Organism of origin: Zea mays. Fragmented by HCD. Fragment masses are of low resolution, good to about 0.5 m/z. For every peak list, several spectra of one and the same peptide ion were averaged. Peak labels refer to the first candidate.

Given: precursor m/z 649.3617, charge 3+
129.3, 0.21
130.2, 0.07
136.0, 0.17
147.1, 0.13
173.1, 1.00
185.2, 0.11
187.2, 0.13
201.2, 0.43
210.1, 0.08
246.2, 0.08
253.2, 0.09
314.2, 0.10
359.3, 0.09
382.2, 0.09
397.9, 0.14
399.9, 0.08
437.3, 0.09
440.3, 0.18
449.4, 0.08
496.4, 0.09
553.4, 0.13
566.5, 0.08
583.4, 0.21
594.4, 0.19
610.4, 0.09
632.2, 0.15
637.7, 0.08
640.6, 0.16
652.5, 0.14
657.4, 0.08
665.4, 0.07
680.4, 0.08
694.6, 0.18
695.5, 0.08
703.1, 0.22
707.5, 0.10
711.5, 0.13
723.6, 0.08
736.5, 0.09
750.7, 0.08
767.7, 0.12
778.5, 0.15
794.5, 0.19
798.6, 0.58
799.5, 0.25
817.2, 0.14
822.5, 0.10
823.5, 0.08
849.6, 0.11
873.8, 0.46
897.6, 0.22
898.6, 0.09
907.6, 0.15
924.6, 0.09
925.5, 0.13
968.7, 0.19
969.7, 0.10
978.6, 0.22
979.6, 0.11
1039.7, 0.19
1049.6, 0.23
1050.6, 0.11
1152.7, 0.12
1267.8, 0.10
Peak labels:
147.1	y1+ +K
246.2	y2+ +V
359.3	y3+ +I
496.4	y4+ +H
583.4	y5+ +S
711.5	y6+ +Q
798.6	y7+ +S
399.9	y7++
897.6	y8+ +V
449.4	y8++
968.7	y9+ +A
1039.7	y10+ +A
1152.7	y11+ +L
1267.8	y12+ +D
703.1	y13++ +H
767.7	y14++ +E
817.2	y15++ +V
873.8	y16++ +I
201.2	b2+ +TV
314.2	b3+ +I
397.9	b7++
907.6	b8+ +L
978.6	b9+ +A
1049.6	b10+ +A
173.1	a2+
794.5	b7+ or b15++
799.5	y7+ isotope
898.6	y8+ isotope
969.7	y9+ isotope
979.6	b9+ isotope
1050.6	b10+ isotope
Interpretation: TVIVEHDLAAVSQSHIVK
Match probability: 99%
Modifications: none
Explained intensity: 63%
Backbone bonds with an ion: 16 of 17
Residues the ladder does not order: T1-V2